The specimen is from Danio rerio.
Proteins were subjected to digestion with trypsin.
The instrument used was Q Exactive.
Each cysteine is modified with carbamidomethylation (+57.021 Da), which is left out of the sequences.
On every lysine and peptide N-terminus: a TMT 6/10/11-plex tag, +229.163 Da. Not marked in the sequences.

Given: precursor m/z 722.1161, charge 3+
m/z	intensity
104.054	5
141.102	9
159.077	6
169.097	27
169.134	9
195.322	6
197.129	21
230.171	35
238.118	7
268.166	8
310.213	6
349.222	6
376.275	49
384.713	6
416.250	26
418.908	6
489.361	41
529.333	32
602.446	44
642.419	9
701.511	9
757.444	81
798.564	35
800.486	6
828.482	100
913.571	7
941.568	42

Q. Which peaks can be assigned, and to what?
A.
376.275 → y1+
489.361 → y2+
602.446 → y3+
701.511 → y4+
798.564 → y5+
416.250 → b1+
529.333 → b2+
642.419 → b3+
757.444 → b4+
828.482 → b5+
941.568 → b6+
800.486 → a5+
913.571 → a6+
141.102 → internal PA-CO
159.077 → internal GT
169.097 → internal PA
169.134 → internal PV-CO
197.129 → internal PV
268.166 → internal PAV
310.213 → internal PVI
230.171 → tag ion

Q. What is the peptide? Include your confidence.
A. WLLDALPAVGTPVIIK
Match confidence: 99%
Other possibilities: none

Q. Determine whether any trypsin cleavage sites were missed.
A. No missed cleavages.